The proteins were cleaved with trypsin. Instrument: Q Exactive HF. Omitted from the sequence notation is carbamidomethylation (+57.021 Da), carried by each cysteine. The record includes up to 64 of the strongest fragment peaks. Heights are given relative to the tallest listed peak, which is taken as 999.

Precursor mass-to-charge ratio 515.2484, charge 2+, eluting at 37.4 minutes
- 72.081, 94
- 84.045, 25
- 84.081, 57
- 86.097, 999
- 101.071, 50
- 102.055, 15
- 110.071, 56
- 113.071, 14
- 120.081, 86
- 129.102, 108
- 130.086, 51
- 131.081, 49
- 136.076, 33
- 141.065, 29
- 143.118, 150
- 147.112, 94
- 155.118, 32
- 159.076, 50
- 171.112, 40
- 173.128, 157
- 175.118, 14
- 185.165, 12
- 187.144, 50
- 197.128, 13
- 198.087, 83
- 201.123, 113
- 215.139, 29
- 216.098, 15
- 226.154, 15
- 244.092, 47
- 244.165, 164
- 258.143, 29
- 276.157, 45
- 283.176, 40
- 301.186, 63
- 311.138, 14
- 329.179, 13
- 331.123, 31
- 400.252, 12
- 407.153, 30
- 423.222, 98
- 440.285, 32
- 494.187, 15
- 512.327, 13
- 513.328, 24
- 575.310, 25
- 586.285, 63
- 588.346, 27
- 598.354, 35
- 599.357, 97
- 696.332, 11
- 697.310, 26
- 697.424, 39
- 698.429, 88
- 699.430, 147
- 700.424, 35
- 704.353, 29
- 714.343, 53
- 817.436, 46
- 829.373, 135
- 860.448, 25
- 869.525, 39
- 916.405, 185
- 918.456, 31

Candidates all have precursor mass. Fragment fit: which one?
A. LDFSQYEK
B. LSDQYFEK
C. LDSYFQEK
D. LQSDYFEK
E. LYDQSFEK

B
b and y ion matches: 3 for A, 8 for B, 4 for C, 6 for D and 4 for E.

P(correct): 99%
Marked peaks: immonium E-H2O (84.045), immonium K-NH3 (84.081), immonium L/I (86.097), immonium Q (101.071), immonium E (102.055), immonium F (120.081), y1-H2O+ (129.102), y1-NH3+ (130.086), immonium Y (136.076), y1+ (147.112), a2+ (173.128), b2+ (201.123), internal DQ-CO (216.098), internal DQ (244.092), y2-H2O+ (258.143), y2+ (276.157), internal YF (311.138), internal SDQ (331.123), internal DQY (407.153), y3+ (423.222), internal SDQY (494.187), y4+ (586.285), y5-H2O+ (696.332), y5-NH3+ (697.310), y5+ (714.343), y6+ (829.373), y7+ (916.405)